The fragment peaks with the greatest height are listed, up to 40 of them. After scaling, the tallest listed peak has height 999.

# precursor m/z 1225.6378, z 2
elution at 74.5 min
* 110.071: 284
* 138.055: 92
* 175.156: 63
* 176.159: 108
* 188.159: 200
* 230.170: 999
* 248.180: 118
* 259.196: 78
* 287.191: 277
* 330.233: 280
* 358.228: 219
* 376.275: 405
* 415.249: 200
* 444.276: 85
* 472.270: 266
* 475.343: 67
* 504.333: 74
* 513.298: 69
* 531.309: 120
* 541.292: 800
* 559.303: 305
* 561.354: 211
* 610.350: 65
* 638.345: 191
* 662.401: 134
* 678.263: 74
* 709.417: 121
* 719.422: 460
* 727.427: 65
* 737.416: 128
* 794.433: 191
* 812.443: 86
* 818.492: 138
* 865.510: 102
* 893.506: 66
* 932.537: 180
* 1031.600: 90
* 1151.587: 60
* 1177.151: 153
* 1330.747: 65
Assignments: 376.275 -> y1, 504.333 -> y2, 561.354 -> y3, 662.401 -> y4, 719.422 -> y5, 818.492 -> y6, 932.537 -> y7, 1031.600 -> y8, 1330.747 -> y11, 287.191 -> b1, 358.228 -> b2, 415.249 -> b3, 472.270 -> b4, 541.292 -> b5-98, 638.345 -> b6-98, 737.416 -> b7-98, 794.433 -> b8-98, 893.506 -> b9-98, 1151.587 -> b11-98, 259.196 -> a1, 330.233 -> a2, 444.276 -> a4, 230.170 -> tag ion
Candidates:
1) (tmt)-GAGGS(ph)PVGVEEGLVNVGTGQK(tmt) (99%)
Modifications: a TMT 6/10/11-plex tag on the N-terminus, phosphorylation on S5 and a TMT 6/10/11-plex tag on K21
Formula: C96[13C]8H175N26[15N]2O37P
Theoretical neutral mass: 2449.2620 Da
Precursor mass error: -0.4 ppm
Intensity explained: 73%
Backbone bonds with an ion: 13 of 20
Protein: Retinoic acid-induced protein 1 (RAI1, Q7Z5J4)
Protein positions: 1370-1390
Taxon: Homo sapiens
Observed mass: 2449.261 Da
Order taken from the database: S5-E10, E11-L13

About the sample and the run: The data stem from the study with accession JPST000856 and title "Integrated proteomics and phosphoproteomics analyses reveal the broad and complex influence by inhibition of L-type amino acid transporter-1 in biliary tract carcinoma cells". Derived from Homo sapiens. The sample: strain: KKU-213; material: biliary tract cancer cells; extract: IMAC phosphopeptide enrichment. Cleaved with trypsin. MS used: Q Exactive.